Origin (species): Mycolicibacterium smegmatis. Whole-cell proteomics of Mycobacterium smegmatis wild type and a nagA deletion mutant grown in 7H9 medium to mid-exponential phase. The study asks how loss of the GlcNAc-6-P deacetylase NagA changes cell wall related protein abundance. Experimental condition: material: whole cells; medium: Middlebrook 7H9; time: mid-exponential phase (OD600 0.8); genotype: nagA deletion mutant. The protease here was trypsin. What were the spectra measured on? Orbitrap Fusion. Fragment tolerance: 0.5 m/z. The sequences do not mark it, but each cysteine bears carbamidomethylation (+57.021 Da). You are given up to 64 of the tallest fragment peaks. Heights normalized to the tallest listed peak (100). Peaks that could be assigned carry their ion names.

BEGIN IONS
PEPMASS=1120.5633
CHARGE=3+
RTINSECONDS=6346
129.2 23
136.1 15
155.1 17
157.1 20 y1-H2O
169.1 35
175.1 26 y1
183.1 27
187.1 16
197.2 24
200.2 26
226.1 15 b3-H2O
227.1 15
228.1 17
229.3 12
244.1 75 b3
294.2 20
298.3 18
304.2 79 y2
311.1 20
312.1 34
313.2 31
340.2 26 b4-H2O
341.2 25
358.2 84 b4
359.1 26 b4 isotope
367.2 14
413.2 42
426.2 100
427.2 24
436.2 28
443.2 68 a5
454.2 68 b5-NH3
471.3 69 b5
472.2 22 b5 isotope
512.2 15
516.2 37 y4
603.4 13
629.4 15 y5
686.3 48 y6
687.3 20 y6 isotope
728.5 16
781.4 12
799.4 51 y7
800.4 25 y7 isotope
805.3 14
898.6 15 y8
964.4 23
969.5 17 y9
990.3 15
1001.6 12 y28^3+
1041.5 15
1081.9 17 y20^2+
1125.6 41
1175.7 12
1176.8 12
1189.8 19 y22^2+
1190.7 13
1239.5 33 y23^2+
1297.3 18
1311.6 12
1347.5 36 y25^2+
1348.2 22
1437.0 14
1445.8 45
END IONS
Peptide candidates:
1. GGENIPVTDVESAIFDHPDVLNAAVIGLPDER: good
Molecular formula: C147H231N39O51
Mass error: -0.0 ppm
Matched intensity: 51%
Measured neutral mass: 3358.668 Da